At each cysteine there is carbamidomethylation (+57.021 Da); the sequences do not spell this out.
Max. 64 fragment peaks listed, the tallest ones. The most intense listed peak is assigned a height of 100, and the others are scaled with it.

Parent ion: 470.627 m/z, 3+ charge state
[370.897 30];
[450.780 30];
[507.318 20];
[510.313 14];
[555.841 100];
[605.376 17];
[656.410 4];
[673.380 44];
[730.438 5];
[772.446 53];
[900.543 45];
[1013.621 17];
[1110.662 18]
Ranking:
  VTVPLKVYHVVR [very high]
Modifications: none
Theoretical neutral mass: 1408.8555 Da
Intensity explained: 98%
Protein match: Ferredoxin-thioredoxin reductase subunit A2, chloroplastic (FTRA2, Q8LBP6)
Protein positions: 112-123
Species: Arabidopsis thaliana
Residues the ladder does not order: V1-T2, L5-K6, H9-R12
Assigned peaks: {"y9²⁺": 555.841, "y6": 772.446, "b8": 900.543, "y5": 673.380, "b8²⁺": 450.780, "y9³⁺": 370.897, "y8²⁺": 507.318, "y9": 1110.662, "y8": 1013.621, "y10²⁺": 605.376, "y4": 510.313}

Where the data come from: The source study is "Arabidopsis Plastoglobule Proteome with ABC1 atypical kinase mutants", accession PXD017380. Species of origin: Arabidopsis thaliana. The sample: strain: Col-0; time: 2.5 weeks growth; medium: soil, 16 hour photoperiod. The peptides come from proteins digested with trypsin. The mass spectrometer used for acquisition was Q Exactive.